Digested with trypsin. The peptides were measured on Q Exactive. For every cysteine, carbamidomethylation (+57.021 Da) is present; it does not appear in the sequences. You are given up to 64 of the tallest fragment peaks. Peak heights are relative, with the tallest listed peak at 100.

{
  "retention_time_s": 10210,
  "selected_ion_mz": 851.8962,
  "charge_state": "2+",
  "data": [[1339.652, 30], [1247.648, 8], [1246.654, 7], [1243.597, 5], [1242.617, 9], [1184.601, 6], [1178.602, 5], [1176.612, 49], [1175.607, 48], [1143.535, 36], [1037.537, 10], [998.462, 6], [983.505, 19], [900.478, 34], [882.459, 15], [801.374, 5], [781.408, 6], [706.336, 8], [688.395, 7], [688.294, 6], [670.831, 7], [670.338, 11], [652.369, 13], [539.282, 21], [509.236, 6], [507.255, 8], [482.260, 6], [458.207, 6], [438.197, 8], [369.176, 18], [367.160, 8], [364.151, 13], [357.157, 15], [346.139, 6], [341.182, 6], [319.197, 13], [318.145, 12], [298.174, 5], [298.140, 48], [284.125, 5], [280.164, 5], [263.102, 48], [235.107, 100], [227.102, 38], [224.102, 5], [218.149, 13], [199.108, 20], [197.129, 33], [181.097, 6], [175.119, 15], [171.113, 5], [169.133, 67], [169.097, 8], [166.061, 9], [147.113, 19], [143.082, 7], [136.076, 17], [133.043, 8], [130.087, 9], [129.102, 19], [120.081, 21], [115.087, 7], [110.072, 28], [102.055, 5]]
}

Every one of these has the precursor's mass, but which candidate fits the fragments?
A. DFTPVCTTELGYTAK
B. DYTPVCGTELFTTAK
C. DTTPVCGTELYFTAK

Candidate A, DFTPVCTTELGYTAK. Ion matches (b and y): 15 for A, 3 for B and 3 for C.

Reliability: fairly confident, 90%
Annotated peaks:
102.06 imm E
120.08 imm F
129.10 y1-H2O
130.09 y1-NH3
133.04 imm C(cam)
136.08 imm Y
147.11 y1
218.15 y2
235.11 a2
263.10 b2
280.16 int TPV-H2O
298.17 int TPV
319.20 y3
346.14 b3-H2O
357.16 int PVC
364.15 b3
458.21 int TPVC
482.26 y4
539.28 y5
652.37 y6
670.34 y12++
688.29 int PVCTTE
781.41 y7
882.46 y8
983.51 y9
1143.54 y10
1242.62 y11
1339.65 y12